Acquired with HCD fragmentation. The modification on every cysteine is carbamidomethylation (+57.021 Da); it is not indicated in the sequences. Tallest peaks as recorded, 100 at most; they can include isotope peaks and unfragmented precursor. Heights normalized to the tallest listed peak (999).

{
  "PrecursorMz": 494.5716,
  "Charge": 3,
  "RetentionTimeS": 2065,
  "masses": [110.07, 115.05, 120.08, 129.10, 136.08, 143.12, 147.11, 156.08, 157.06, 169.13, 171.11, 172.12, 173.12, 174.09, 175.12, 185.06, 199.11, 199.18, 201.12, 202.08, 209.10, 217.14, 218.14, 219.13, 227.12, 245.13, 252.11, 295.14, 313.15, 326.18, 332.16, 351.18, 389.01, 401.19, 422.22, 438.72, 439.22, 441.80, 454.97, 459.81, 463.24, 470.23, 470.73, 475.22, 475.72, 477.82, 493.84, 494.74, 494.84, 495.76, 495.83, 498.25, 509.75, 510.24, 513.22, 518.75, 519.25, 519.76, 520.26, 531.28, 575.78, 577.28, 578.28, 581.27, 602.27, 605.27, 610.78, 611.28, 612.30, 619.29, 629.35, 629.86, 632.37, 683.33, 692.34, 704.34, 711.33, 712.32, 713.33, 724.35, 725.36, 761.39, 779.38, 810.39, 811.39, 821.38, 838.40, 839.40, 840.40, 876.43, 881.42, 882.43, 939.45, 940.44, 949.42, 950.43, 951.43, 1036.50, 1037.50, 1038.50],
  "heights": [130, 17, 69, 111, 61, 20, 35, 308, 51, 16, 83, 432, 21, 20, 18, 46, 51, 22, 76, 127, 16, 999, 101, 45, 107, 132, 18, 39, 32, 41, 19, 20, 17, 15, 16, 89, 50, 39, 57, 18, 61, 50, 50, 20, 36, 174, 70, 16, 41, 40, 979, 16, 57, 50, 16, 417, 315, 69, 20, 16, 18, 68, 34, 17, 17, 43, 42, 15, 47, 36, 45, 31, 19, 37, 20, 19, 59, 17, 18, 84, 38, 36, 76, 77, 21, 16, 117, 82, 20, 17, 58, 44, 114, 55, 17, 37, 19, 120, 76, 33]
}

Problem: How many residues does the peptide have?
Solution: A total of 13 residues.

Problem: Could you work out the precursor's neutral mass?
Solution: 1480.693 Da. Working: subtract the proton mass 1.00728 from the m/z, then multiply by 3.

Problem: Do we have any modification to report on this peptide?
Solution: No, nothing to report.

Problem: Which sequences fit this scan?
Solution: MISNPTNFNHVAH (firm)

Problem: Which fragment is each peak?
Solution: a2 at 217.14, y9^2 at 518.75, y9^2+i at 519.25, y1 at 156.08, b2 at 245.13, H immonium at 110.07, int. SN at 202.08, y9 at 1036.50, y7 at 838.40, y8 at 939.45, y2 at 227.12, a2+i at 218.14, y6 at 724.35, int. VA at 171.11, y7+i at 839.40, int. IS at 201.12, y9+i at 1037.50, F immonium at 120.08, y9^2+2i at 519.76, y5 at 577.28, y4 at 463.24, int. PTNFNH at 711.33, y9-H2O^2 at 509.75, y8+i at 940.44, int. PT at 199.11, y8^2 at 470.23, y9-H2O^2+i at 510.24, y8^2+i at 470.73, y11-NH3^2 at 610.78, y3 at 326.18, int. NPT-H2O at 295.14, y6+i at 725.36, y11^2 at 619.29, y5+i at 578.28, y9+2i at 1038.50, int. NPT at 313.15, int. SN-CO at 174.09, int. NHV at 351.18, y9^2+3i at 520.26, int. VA-CO at 143.12, y7+2i at 840.40, b3 at 332.16, int. NH at 252.11, y10^2 at 575.78, int. PTNFNH+i at 712.32, int. FNHV at 498.25, int. NHVA at 422.22, y2-H2O at 209.10, y7-NH3 at 821.38, int. NFNH at 513.22, y11-NH3^2+i at 611.28

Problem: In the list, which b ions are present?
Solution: b2 and b3.

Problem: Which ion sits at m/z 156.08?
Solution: The signal at m/z 156.08 corresponds to y1, namely the last residue (H), charge 1+.

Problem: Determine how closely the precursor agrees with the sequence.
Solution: The error is +3.3 ppm relative to the theoretical m/z of 494.5700.